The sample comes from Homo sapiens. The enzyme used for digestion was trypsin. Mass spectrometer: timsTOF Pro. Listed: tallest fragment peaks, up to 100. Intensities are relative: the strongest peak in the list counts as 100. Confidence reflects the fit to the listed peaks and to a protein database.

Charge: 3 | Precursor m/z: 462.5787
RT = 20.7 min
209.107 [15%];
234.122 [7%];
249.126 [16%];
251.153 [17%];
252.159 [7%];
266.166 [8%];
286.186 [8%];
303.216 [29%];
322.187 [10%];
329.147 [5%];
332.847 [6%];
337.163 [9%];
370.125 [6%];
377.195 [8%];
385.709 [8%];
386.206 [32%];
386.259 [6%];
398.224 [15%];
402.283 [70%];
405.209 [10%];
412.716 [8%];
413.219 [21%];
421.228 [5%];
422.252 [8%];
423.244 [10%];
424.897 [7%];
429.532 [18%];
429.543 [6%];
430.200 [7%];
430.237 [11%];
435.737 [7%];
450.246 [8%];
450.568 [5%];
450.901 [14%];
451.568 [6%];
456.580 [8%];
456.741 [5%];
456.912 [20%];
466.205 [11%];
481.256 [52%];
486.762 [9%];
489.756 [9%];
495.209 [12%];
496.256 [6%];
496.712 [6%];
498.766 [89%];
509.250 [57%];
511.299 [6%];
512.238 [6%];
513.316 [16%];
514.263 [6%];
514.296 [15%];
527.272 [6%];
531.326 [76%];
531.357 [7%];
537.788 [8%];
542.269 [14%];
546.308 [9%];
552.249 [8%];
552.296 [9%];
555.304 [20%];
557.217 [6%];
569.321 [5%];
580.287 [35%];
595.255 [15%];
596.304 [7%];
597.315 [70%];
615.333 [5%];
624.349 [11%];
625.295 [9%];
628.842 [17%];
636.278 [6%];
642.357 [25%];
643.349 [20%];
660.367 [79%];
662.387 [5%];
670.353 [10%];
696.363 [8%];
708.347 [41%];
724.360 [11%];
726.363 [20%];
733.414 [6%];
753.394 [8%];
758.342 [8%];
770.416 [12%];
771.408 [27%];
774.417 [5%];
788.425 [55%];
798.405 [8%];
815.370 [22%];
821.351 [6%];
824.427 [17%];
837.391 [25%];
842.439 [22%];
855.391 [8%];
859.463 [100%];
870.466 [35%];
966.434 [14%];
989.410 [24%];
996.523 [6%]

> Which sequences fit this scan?
EFLHAQEEVKR (near certain)

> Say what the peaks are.
859.46 y7 | 498.77 y8++ | 660.37 y5 | 531.33 y4 | 402.28 y3 | 509.25 b4-H2O | 788.43 y6 | 708.35 b6-H2O | 580.29 b5-H2O | 386.21 y6-NH3++ | 303.22 y2 | 771.41 y6-NH3 | 837.39 b7-H2O | 642.36 y5-H2O | 842.44 y7-NH3 | 643.35 y5-NH3 | 726.36 b6 | 555.30 y9++ | 251.15 int. LH | 628.84 y10++ | 513.32 y4-H2O | 249.13 a2 | 514.30 y4-NH3 | 966.43 b8-H2O | 770.42 y6-H2O | 430.24 y7++ | 466.21 int. HAQE | 322.19 int. LHA | 546.31 y9-H2O++ | 489.76 y8-H2O++ | 337.16 int. HAQ | 855.39 b7 | 266.17 y4++ | 450.25 int. LHAQ | 456.58 precursor-H2O+++ | 385.71 y6-H2O++ | 286.19 y2-NH3 | 996.52 y8 | 332.85 y8+++ | 329.15 int. AQE | 421.23 y7-H2O++